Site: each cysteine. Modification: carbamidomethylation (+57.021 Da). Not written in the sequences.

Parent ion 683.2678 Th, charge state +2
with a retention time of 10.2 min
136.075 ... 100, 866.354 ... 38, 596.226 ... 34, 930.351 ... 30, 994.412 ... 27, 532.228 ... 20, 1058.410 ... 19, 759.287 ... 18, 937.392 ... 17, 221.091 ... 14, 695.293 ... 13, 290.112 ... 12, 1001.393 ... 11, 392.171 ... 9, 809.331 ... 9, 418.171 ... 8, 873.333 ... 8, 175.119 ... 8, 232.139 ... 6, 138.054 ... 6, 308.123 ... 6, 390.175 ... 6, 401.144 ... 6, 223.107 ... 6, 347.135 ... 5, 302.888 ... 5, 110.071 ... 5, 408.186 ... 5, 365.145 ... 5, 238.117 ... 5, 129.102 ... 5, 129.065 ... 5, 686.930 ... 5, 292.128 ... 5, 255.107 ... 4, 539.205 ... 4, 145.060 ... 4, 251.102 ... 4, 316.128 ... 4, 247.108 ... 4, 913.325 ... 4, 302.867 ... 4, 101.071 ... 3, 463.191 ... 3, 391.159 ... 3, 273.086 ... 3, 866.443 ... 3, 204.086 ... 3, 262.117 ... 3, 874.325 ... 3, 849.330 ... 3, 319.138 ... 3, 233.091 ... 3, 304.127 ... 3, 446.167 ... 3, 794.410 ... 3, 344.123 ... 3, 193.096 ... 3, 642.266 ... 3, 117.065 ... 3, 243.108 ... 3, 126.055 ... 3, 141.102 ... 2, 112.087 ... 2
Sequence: GSYGAGNYGM[Oxidation]CGR (99%)
Modifications: oxidation on M10
Calculated monoisotopic mass: 1364.5238 Da
Error: -2.0 ppm
Bond coverage: 11 of 12
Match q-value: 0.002
Observed mass: 1364.521 Da
Order not fixed by the main ion series: G1-S2
What each peak is: {"int. GA-CO": 101.071, "imm(R-NH3)": 112.087, "a2": 117.065, "int. GA": 129.065, "imm(Y)": 136.075, "b2": 145.060, "y1": 175.119, "int. YG-CO": 193.096, "int. YG": 221.091, "int. SY-CO": 223.107, "y2": 232.139, "int. SY-H2O": 233.091, "int. AGN": 243.108, "int. SY": 251.102, "b3-H2O": 290.112, "int. YGA": 292.128, "b3": 308.123, "b4-H2O": 347.135, "b4": 365.145, "y3": 392.171, "b5-H2O": 418.171, "y5-CH4SO": 532.228, "y4": 539.205, "y5": 596.226, "y6-CH4SO": 695.293, "y6": 759.287, "y7-CH4SO": 809.331, "y8-CH4SO": 866.354, "y7": 873.333, "y8-NH3": 913.325, "y8": 930.351, "y9-CH4SO": 937.392, "y10-CH4SO": 994.412, "y9": 1001.393, "y10": 1058.410}

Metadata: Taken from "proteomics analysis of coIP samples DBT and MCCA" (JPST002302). The sample was taken from Mus musculus. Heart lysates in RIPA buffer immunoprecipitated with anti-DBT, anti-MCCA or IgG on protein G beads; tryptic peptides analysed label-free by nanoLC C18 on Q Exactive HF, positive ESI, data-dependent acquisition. Recorded for this sample: genotype: wild type; treatment: anti-MCCA antibody pull-down. Peptides were produced with trypsin as the protease. Fragment ions were generated by HCD.